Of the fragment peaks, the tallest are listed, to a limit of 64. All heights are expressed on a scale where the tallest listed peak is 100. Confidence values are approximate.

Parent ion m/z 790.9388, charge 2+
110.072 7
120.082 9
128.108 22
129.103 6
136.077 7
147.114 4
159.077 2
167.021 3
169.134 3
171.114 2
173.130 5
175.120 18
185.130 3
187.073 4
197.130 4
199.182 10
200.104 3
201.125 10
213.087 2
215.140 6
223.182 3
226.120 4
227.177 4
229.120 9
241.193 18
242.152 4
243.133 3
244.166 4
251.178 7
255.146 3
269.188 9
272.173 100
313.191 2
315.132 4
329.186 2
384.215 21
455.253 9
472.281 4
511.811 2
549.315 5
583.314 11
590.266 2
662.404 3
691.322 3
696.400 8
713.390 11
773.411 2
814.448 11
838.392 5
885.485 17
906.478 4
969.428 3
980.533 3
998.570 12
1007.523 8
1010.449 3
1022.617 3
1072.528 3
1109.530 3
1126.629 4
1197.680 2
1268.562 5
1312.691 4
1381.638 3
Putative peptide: [Acetyl]-LLDAQLATGGIVDPR - 85%
Calculated monoisotopic mass: 1579.8570 Da; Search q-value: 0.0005; Taxon: Homo sapiens; Precursor neutral mass: 1579.863 Da
Assigned peaks:
110.072 7 none
120.082 9 none
128.108 22 a_1
129.103 6 none
136.077 7 none
147.114 4 none
159.077 2 int(TG)
167.021 3 none
169.134 3 none
171.114 2 int(GI)
173.130 5 none
175.120 18 y_1
185.130 3 int(LA)
187.073 4 int(DA)
197.130 4 none
199.182 10 none
200.104 3 int(AQ)
201.125 10 int(LD-CO)
213.087 2 int(DP)
215.140 6 none
223.182 3 none
226.120 4 none
227.177 4 none
229.120 9 int(LD)
241.193 18 a_2
242.152 4 int(QL)
243.133 3 none
244.166 4 none
251.178 7 b_2-H2O
255.146 3 y_2-NH3
269.188 9 b_2
272.173 100 y_2
313.191 2 int(AQL)
315.132 4 int(DAQ)
329.186 2 int(TGGI)
384.215 21 b_3
455.253 9 b_4
472.281 4 none
511.811 2 none
549.315 5 none
583.314 11 b_5
590.266 2 none
662.404 3 none
691.322 3 none
696.400 8 b_6
713.390 11 none
773.411 2 none
814.448 11 y_8
838.392 5 none
885.485 17 y_9
906.478 4 none
969.428 3 none
980.533 3 none
998.570 12 y_10
1007.523 8 none
1010.449 3 none
1022.617 3 none
1072.528 3 none
1109.530 3 none
1126.629 4 y_11
1197.680 2 none
1268.562 5 none
1312.691 4 y_13
1381.638 3 none

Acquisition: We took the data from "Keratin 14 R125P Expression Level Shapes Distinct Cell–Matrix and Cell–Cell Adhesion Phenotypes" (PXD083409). The sample derives from Homo sapiens. Conditions of this sample: material: integrin adhesion complexes from keratinocytes; time: 72 h culture; extract: DTBP-crosslinked integrin adhesion complex isolation, in-gel trypsin digestion. The peptides come from proteins digested with trypsin. Instrument for these spectra: Q Exactive HF.